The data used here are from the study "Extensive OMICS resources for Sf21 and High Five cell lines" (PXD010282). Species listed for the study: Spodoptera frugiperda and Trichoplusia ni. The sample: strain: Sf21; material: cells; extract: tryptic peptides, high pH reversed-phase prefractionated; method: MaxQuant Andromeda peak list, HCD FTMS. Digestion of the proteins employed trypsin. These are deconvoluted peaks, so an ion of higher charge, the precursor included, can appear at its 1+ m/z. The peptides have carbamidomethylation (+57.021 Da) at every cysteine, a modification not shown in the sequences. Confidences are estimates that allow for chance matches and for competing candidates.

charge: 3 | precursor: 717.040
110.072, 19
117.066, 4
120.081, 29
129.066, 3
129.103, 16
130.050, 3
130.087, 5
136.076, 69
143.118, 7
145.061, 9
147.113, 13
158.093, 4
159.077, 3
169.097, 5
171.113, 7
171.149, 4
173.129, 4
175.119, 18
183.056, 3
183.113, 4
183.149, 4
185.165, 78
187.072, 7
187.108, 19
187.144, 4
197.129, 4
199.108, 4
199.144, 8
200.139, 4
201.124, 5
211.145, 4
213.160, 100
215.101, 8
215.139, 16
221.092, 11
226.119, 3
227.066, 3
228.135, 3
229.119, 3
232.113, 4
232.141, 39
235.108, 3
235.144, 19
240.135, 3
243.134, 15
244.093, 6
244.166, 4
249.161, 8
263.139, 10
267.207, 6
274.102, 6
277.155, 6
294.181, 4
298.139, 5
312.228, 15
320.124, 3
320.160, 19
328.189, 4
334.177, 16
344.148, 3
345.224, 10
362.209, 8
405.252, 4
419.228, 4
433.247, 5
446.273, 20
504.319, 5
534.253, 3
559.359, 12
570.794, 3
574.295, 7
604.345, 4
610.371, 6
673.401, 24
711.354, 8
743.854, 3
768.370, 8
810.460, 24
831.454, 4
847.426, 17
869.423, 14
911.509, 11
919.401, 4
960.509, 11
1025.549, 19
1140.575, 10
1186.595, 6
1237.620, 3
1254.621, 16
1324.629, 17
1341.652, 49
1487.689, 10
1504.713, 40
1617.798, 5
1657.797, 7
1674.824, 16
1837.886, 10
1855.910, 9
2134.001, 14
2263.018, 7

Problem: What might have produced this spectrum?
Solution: {"VLVYGLYSNDNTHNLTLGR": "99%"}

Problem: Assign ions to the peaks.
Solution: 110.072 H immonium, 136.076 Y immonium, 143.118 int GL-28, 158.093 y1-17, 171.113 int GL, 175.119 y1, 185.165 a2, 187.144 int LT-28, 197.129 int LT-18, 200.139 int NL-28, 213.160 b2, 215.139 int LT, 221.092 int YG, 228.135 int NL, 232.141 y2, 235.144 int VY-28, 249.161 int LY-28, 263.139 int VY, 277.155 int LY, 312.228 b3, 320.160 int VYG, 334.177 int YGL, 345.224 y3, 433.247 int LVYG, 446.273 y4, 559.359 y5, 570.794 y10^2, 673.401 y6, 743.854 y13-18^2, 810.460 y7, 911.509 y8, 1025.549 y9, 1140.575 y10, 1254.621 y11, 1324.629 y12-17, 1341.652 y12, 1487.689 y13-17, 1504.713 y13, 1617.798 y14, 1657.797 y15-17, 1674.824 y15, 1837.886 y16